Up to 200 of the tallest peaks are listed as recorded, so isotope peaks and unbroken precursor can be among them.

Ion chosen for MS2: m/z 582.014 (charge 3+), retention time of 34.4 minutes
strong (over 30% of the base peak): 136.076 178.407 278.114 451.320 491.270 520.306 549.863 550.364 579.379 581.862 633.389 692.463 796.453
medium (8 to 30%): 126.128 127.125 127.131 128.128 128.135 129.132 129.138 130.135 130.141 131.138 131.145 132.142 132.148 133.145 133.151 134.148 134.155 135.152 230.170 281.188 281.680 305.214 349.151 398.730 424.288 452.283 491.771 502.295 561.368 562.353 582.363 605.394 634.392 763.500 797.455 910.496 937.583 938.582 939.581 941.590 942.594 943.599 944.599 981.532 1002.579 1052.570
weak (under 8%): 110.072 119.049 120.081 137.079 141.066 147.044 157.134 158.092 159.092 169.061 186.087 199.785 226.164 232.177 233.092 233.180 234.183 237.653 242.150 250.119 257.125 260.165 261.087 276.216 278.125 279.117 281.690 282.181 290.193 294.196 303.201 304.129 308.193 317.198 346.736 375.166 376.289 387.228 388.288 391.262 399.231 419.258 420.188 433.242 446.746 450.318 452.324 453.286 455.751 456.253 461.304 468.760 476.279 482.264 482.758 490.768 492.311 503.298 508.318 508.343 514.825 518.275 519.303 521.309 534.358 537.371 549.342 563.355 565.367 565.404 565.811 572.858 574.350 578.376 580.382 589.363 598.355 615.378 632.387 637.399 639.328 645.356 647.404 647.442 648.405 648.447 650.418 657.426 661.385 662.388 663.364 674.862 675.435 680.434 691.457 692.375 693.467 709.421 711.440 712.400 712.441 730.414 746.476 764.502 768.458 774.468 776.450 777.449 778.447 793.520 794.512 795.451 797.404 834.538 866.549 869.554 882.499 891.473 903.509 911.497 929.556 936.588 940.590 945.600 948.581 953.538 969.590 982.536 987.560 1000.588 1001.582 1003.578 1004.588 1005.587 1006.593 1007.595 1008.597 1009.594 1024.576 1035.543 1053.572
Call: (tmtpro)-NTIYNAAIQK(tmtpro) [confident]
PTMs: a TMTpro tag on the N-terminus and a TMTpro tag on K10; Formula: C66[13C]14H132N16[15N]4O22; Backbone bonds with an ion: 9 of 9; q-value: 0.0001; Protein match: Protein arginine N-methyltransferase 9 (PRMT9, Q6P2P2); Location: 163-172; Organism: Homo sapiens; Observed mass: 1743.020 Da
Peak labels: [(126.13, "tag reporter"), (127.13, "tag reporter"), (127.13, "tag reporter"), (128.13, "tag reporter"), (128.14, "tag reporter"), (129.13, "tag reporter"), (129.14, "tag reporter"), (130.14, "tag reporter"), (130.14, "tag reporter"), (131.14, "tag reporter"), (131.15, "tag reporter"), (132.14, "tag reporter"), (132.15, "tag reporter"), (133.15, "tag reporter"), (133.15, "tag reporter"), (134.15, "tag reporter"), (134.16, "tag reporter"), (135.15, "tag reporter"), (136.08, "Imm-Y"), (137.08, "Imm-Y isotope"), (158.09, "int NA-CO"), (186.09, "int NA"), (226.16, "y_1++"), (242.15, "int IQ"), (250.12, "int YN-CO"), (257.13, "int NAA"), (278.11, "int YN"), (279.12, "int YN isotope"), (281.68, "y_2-NH3++"), (282.18, "y_2-NH3++ isotope"), (290.19, "y_2++"), (305.21, "cleaved tag"), (346.74, "y_3++"), (349.15, "int YNA"), (391.26, "a_1"), (419.26, "b_1"), (420.19, "int YNAA"), (451.32, "y_1"), (452.32, "y_1 isotope"), (492.31, "a_2"), (502.30, "b_2-H2O"), (503.30, "b_2-H2O isotope"), (520.31, "b_2"), (521.31, "b_2 isotope"), (561.37, "y_2-H2O"), (562.35, "y_2-NH3"), (563.36, "y_2-NH3 isotope"), (579.38, "y_2"), (580.38, "y_2 isotope"), (605.39, "a_3"), (615.38, "b_3-H2O"), (633.39, "b_3"), (634.39, "b_3 isotope"), (675.44, "y_3-NH3"), (692.46, "y_3"), (693.47, "y_3 isotope"), (746.48, "y_4-NH3"), (763.50, "y_4"), (764.50, "y_4 isotope"), (768.46, "a_4"), (796.45, "b_4"), (797.46, "b_4 isotope"), (834.54, "y_5"), (882.50, "a_5"), (910.50, "b_5"), (911.50, "b_5 isotope"), (948.58, "y_6"), (953.54, "a_6"), (981.53, "b_6"), (982.54, "b_6 isotope"), (1024.58, "a_7"), (1035.54, "b_7-NH3"), (1052.57, "b_7"), (1053.57, "b_7 isotope")]

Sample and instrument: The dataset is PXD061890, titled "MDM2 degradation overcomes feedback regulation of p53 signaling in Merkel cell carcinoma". Biological source: Homo sapiens. The protein sample was treated with trypsin for digestion. Tandem mass spectra were obtained on Orbitrap Fusion Lumos by means of HCD fragmentation.